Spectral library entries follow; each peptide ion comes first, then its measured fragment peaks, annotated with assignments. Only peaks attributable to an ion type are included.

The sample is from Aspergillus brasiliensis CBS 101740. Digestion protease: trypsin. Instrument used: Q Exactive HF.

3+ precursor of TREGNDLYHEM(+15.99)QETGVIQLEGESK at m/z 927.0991
234.145 <788> y2
420.207 <507> y4
543.749 <380> b9²⁺
549.249 <498> y5
608.268 <741> b10²⁺
662.335 <233> y6
673.287 <545> b6
681.790 <551> b11²⁺
745.815 <230> b12²⁺
786.373 <360> b7
790.394 <460> y7
810.345 <393> b13²⁺
880.374 <220> b15-H2O²⁺
889.369 <563> b15²⁺
903.469 <372> y8
907.405 <321> y16-NH3²⁺
915.921 <249> y16²⁺
921.099 <363> parent-H2O³⁺
921.431 <999> parent-NH3³⁺
938.902 <615> b16²⁺
949.433 <940> b8
995.445 <331> b17²⁺
1050.961 <171> b18-NH3²⁺
1086.491 <428> b9
1160.610 <549> y11
1215.528 <234> b10
1289.646 <256> y12
Estimated confidence: 0.99

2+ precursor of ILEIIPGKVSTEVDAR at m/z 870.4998
175.119 <56> y1
199.179 <72> a2
227.175 <208> b2
243.134 <104> internal LE
246.157 <262> y2
356.216 <520> b3
469.301 <350> b4
579.805 <191> y11²⁺
690.345 <54> y6
777.367 <79> y7
1004.535 <57> y9
1158.610 <999> y11
1271.704 <79> y12
Estimated confidence: 0.99

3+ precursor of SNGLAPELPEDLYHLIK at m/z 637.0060
141.102 <88> internal AP-CO
147.112 <153> y1
169.097 <112> internal AP
185.056 <111> b2-NH3
185.129 <58> internal LA
199.107 <319> internal PE-CO
202.081 <358> b2
227.102 <965> internal PE
241.092 <85> b3-H2O
251.150 <71> internal HL
259.103 <328> b3
260.197 <174> y2
298.139 <276> internal APE
340.186 <382> internal PEL
342.129 <118> internal PED
344.194 <87> a4
354.178 <61> b4-H2O
355.161 <69> b4-NH3
372.185 <56> b4
373.283 <57> y3
411.221 <91> internal LAPE
414.214 <51> internal LYH
425.218 <61> b5-H2O
455.213 <75> internal LPED
510.338 <124> y4
564.306 <315> y9²⁺
620.850 <95> y10²⁺
673.403 <169> y5
733.892 <106> y12²⁺
755.334 <143> internal PEDLYH
765.378 <322> b8-NH3
786.484 <135> y6
901.511 <140> y7
1030.552 <112> y8
1127.607 <999> y9
1240.686 <121> y10
1369.717 <77> y11
Estimated confidence: 0.99

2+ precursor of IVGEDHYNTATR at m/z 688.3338
110.072 <120> imm H
175.118 <244> y1
185.165 <977> a2
213.159 <275> b2
270.180 <111> b3
276.165 <58> y2
286.139 <65> internal VGE
431.714 <301> y7²⁺
439.158 <70> internal GEDH
448.249 <118> y4
489.223 <192> y8²⁺
545.265 <48> y5-NH3
553.748 <98> y9²⁺
562.293 <265> y5
573.257 <72> y10-H2O²⁺
573.739 <69> y10-NH3²⁺
582.257 <999> y10²⁺
622.786 <72> y11-H2O²⁺
631.790 <813> y11²⁺
651.308 <89> b6
679.331 <172> parent-H2O²⁺
679.823 <49> parent-NH3²⁺
725.357 <571> y6
862.419 <546> y7
977.437 <328> y8
1106.471 <79> y9
1146.478 <86> y10-NH3
1163.504 <910> y10
1262.565 <66> y11
Estimated confidence: 0.99

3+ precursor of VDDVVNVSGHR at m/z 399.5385
110.071 <196> imm H
158.091 <256> y1-NH3
175.118 <968> y1
187.107 <886> a2
215.102 <507> b2
330.129 <745> b3
456.228 <999> y4
555.296 <339> y5
669.336 <867> y6
768.403 <548> y7
Estimated confidence: 0.99